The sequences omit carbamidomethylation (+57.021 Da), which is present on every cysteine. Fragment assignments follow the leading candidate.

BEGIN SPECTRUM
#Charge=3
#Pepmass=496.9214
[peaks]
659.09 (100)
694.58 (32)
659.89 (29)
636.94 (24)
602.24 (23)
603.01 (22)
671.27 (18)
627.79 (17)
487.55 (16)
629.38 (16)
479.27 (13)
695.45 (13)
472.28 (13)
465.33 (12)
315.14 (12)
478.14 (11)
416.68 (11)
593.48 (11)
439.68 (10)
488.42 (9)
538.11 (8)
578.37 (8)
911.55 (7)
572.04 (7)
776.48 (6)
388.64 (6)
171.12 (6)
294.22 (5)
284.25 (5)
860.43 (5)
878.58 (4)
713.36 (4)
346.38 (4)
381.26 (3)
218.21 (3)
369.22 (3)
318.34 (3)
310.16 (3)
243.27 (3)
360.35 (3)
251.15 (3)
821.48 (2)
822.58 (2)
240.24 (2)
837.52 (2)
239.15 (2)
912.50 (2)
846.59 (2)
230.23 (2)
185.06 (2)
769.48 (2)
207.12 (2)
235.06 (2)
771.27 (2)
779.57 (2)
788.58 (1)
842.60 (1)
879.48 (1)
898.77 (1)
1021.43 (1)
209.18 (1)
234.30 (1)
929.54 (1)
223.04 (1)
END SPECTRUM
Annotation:
369.22  y3 +SPR(+10.01)
629.38  y5 +PY
315.14  y5++
776.48  y6 +F
388.64  y6++
627.79  y10++
671.27  y11++ +S
713.36  b6
860.43  b7 +F
479.27  b8++ +P
Suggested sequence: FSELHVFPYSPR(+10.01) (99%)
Mods: a heavy SILAC label on R12 | Elemental formula: C65[13C]6H99N13[15N]4O18 | Monoisotopic mass: 1487.7437 Da | Error: -0.9 ppm | Explained intensity: 18% | Bond coverage: 6 of 11 | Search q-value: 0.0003 | Taxon: Staphylococcus aureus | Neutral mass: 1487.742 Da | Order not fixed by the main ion series: E3-V6, S10-R12

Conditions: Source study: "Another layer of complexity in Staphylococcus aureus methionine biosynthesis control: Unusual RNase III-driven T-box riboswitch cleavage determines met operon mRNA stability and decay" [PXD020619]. Sample origin: Staphylococcus aureus subsp. aureus str. Newman. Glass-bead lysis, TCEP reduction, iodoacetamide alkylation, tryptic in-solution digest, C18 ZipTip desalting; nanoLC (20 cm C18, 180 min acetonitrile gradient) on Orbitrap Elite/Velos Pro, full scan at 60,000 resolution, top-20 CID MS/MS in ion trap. Cleaved with trypsin. Fragment masses are of low resolution, good to about 0.5 m/z.